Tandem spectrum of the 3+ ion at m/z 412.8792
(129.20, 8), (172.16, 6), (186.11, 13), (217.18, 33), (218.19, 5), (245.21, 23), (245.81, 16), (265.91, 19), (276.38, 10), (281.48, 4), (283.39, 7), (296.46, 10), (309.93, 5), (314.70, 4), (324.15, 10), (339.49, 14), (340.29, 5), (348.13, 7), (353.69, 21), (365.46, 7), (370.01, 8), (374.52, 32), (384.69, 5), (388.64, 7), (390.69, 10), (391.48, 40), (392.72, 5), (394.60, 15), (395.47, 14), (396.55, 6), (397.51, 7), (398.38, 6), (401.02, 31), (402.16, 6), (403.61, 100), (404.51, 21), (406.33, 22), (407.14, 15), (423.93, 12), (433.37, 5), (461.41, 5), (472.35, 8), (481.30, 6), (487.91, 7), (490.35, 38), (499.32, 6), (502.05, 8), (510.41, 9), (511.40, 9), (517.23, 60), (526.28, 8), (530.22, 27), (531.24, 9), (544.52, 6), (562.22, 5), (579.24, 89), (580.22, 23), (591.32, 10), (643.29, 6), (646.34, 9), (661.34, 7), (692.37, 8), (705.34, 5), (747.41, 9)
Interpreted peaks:
- 276.38: y_2 +TR
- 391.48: y_3 +D
- 490.35: y_4 +V
- 245.81: y_4^2+
- 591.32: y_5 +T
- 296.46: y_5^2+
- 370.01: y_6^2+ +F
- 526.28: y_9^2+ +PTD
- 186.11: b_2 +GK
- 283.39: b_3 +P
- 499.32: b_5 +TD
- 646.34: b_6 +F
- 324.15: b_6^2+
- 747.41: b_7 +T
- 374.52: b_7^2+
- 423.93: b_8^2+ +V
- 472.35: y_4-H2O or b_9-H2O^2+
Suggested sequence: GKPTDFTVDTR
Confidence: near certain, 99%
Monoisotopic mass: 1235.6146 Da
Mass error: +0.9 ppm
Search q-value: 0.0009
Protein: Calponin-homology (CH) domain-containing protein (BEMITA_LOCUS7430, A0A9P0AAR7)
Species: Bemisia tabaci
Residues the ladder does not order: G1-K2, T4-D5, T10-R11

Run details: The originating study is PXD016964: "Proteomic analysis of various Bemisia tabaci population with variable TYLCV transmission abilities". In terms of species, the sample is from Bemisia tabaci. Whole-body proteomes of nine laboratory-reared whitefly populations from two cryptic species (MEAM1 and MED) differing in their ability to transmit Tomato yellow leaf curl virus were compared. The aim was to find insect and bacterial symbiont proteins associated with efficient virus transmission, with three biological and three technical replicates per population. Recorded for this sample: material: whole adult insects; medium: cotton seedlings. The protein sample was treated with trypsin for digestion. Spectra were acquired on LTQ Orbitrap Velos. Expect fragment mass errors of up to 0.5 m/z.